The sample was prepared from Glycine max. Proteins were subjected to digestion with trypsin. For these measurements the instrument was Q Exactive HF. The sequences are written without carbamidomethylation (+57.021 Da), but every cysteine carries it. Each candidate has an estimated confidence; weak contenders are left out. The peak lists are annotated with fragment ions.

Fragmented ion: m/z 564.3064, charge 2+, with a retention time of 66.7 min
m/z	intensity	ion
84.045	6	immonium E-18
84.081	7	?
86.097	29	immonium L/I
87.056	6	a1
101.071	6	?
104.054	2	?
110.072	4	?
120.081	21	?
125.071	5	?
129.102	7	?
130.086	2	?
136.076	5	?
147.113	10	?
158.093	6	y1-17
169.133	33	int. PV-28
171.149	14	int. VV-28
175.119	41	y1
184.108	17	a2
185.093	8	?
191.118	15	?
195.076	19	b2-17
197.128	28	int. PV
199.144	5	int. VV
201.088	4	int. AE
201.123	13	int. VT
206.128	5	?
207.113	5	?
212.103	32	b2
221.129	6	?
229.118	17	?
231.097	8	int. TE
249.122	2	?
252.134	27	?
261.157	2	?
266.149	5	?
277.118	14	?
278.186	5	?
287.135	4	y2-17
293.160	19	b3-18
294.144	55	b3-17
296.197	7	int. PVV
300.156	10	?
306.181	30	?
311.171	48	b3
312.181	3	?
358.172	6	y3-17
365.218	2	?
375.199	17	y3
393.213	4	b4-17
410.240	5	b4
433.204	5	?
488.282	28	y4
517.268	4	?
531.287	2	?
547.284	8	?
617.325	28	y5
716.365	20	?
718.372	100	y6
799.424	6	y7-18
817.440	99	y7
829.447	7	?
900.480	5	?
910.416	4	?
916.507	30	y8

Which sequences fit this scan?
#1 NPVVTEIAER - 0.99

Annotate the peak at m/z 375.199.
The signal at m/z 375.199 is annotated y3: the last 3 residues (AER), charge 1+.

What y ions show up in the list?
y1, y3, y4, y5, y6, y7 and y8.

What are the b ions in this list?
b2, b3 and b4.